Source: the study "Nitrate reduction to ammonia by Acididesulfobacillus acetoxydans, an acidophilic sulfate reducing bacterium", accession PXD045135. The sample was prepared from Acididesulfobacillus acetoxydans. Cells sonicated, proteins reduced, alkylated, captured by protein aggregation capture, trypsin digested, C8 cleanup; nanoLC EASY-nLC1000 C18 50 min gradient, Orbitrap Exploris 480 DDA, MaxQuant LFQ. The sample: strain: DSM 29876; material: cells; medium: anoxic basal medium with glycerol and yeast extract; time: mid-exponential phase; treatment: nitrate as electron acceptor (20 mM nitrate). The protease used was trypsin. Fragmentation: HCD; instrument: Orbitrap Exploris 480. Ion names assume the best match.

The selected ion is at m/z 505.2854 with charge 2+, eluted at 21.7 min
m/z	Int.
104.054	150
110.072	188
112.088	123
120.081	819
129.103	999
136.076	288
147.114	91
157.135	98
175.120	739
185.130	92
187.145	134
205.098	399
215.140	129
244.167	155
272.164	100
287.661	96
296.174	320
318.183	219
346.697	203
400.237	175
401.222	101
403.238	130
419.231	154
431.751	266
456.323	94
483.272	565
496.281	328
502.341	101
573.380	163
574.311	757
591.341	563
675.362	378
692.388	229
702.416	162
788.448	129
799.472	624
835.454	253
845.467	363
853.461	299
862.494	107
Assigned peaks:
y1 +R	175.120
y4 +PYR	591.341
y4++	296.174
y5 +T	692.388
y5++	346.697
y6++ +L	403.238
y7 +G	862.494
y7++	431.751
b2 +FG	205.098
b3 +L	318.183
b4 +T	419.231
b7 +PYR	835.454
y4-NH3	574.311
y4-NH3++	287.661
y5-NH3	675.362
y6-NH3	788.448
y7-NH3	845.467
b4-H2O	401.222
p-H2O++	496.281
int(LT-CO)	187.145
int(LT)	215.140
int(GLT)	272.164
immonium R-NH3	112.088
immonium F	120.081
immonium Y	136.076
Putative peptide: FGLTPYRR (confidence 0.99)
Elemental formula: C47H72N14O11 | Theoretical neutral mass: 1008.5505 Da | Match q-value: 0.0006 | From protein: Heat shock hsp20 proteins family profile (DEACI_2834, A0A8S0WZT9) | Protein positions: 2-9 | Observed mass: 1008.556 Da | Order not shown by the fragments: P5-R7